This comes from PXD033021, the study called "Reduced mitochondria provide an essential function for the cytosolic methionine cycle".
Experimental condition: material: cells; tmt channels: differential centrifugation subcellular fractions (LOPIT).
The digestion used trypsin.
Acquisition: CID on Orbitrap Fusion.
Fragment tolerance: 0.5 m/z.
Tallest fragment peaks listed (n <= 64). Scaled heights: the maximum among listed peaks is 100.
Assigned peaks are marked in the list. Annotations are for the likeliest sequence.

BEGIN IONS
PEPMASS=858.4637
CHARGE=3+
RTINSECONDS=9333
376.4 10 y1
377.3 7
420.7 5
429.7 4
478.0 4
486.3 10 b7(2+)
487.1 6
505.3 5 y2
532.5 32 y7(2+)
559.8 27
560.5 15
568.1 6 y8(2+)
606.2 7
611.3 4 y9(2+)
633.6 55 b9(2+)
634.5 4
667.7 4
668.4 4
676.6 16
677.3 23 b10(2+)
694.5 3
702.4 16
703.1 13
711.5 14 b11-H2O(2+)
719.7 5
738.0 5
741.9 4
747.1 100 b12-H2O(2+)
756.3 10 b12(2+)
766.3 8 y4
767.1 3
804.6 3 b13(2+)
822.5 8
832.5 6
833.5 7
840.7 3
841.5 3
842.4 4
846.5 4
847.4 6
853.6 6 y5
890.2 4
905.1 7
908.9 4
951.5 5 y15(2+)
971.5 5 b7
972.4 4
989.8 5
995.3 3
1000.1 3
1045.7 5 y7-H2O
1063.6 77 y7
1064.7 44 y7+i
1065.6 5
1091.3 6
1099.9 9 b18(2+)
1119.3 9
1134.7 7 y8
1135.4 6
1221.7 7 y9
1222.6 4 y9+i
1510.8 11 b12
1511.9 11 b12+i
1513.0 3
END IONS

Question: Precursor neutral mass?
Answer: 2572.369 Da, which is the difference m/z − 1.00728 multiplied by 3.

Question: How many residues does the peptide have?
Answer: Residue count: 19.

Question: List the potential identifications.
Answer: [+229.1629]-FPPTSVLFFSSAPLSC[+57.0215]TEK[+229.1629] (secure)